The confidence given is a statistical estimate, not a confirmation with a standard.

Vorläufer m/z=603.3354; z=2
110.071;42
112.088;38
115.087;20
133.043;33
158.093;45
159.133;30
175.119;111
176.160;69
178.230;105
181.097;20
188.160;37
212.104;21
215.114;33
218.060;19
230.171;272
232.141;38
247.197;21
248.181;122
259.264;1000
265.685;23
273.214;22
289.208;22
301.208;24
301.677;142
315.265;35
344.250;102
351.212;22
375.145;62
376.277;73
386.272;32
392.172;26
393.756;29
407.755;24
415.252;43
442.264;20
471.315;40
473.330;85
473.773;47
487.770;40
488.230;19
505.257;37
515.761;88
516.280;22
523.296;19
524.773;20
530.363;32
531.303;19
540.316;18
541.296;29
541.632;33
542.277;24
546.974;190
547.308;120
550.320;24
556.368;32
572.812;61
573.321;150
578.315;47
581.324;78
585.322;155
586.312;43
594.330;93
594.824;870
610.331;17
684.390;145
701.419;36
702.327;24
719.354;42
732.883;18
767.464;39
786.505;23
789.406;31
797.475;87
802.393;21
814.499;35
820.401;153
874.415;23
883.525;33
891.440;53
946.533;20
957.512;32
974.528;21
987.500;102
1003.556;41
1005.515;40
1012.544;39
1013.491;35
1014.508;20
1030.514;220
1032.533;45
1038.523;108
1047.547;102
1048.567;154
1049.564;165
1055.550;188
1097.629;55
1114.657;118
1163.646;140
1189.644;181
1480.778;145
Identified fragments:
mz,ion
112.088,imm. R-NH3
133.043,imm. C(cam)
158.093,y1-NH3
175.119,y1
215.114,y2-NH3
230.171,cleaved tag
232.141,y2
351.212,b4^2
375.145,y3-NH3
386.272,b1
392.172,y3
407.755,b5^2
487.770,b6^2
488.230,y4-NH3
505.257,y4
516.280,b7^2
585.322,b3-NH3
594.330,precursor-H2O^2
594.824,precursor-NH3^2
684.390,b4-NH3
701.419,b4
702.327,y6-NH3
719.354,y6
786.505,a5
797.475,b5-NH3
802.393,y7-H2O
814.499,b5
820.401,y7
946.533,a6
957.512,b6-NH3
974.528,b6
Best match: (tmt)-RTDVLC(cam)GR [99%]
Modifications: a TMT 6/10/11-plex tag on the N-terminus and carbamidomethylation on C6
Chemical formula: C46[13C]4H89N16[15N]O15S
Error: +1.1 ppm
Cleavages seen: 6 of 7
Protein match: Pantothenate synthetase (panC, P52998)
Species: Bacillus subtilis
Measured neutral mass: 1204.656 Da
Stretches of unproven order: D3-V4

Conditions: Organism(s): Bacillus subtilis PY79. Recorded for this sample: strain: PY79; material: mature spores; extract: high pH reversed-phase peptide fraction; fraction: 4. Proteins were subjected to digestion with trypsin. Which instrument? Orbitrap Fusion.